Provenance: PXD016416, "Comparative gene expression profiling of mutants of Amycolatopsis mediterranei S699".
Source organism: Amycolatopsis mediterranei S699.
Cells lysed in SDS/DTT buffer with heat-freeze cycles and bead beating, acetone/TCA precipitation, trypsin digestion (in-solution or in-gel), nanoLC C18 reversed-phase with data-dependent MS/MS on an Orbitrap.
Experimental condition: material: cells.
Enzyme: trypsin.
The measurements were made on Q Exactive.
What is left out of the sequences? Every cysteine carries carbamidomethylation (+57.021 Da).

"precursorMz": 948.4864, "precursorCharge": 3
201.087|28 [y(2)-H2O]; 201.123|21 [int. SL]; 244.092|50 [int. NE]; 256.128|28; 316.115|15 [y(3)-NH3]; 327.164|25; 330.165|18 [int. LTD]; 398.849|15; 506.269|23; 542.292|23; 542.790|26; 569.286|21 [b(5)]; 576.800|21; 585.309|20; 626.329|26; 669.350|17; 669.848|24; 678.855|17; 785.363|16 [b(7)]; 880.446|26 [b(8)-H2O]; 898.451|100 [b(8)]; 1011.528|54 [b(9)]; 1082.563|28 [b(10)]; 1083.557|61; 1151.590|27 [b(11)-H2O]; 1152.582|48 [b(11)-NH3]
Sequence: TPEQLTDLIASVSLELTDAEVTALNEA - tentative, 60%; alternatively something else - tentative, 40%
Neutral mass: 2842.437 Da